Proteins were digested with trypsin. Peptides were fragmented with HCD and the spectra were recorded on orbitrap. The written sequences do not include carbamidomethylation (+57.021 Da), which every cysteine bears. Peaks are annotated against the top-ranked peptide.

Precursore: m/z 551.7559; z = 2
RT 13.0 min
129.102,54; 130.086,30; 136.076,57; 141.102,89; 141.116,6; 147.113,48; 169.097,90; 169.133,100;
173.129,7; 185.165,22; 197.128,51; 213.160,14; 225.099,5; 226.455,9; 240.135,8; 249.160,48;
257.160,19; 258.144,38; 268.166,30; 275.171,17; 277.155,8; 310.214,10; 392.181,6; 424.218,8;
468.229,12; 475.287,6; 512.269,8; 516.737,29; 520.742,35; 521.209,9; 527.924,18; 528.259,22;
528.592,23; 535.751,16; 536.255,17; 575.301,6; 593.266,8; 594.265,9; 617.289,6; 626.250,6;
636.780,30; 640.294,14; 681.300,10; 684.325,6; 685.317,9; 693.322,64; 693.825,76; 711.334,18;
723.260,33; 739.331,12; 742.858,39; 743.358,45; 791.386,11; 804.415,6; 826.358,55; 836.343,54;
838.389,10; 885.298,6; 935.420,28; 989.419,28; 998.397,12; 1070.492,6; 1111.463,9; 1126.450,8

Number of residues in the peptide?
9 residues long.

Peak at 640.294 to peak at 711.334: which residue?
Between the peaks lies a gap of 71.040, matching alanine (A), for which the residue mass is 71.037.

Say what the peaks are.
147.113 → y1
424.218 → y3
640.294 → y5
711.334 → y6
826.358 → y7
989.419 → y8
277.155 → b2
392.181 → b3
129.102 → y1-H2O
130.086 → y1-NH3
693.322 → y6-H2O
249.160 → a2
136.076 → imm. Y

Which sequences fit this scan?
{"IYDASENYK": "99%"}

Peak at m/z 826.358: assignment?
Peak m/z 826.358 -> y7: the last 7 residues (DASENYK), charge 1+.

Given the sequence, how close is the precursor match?
Using the theoretical m/z of 551.7562, one obtains an error of -0.6 ppm.

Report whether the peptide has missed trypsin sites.
Zero.

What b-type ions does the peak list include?
b2 and b3.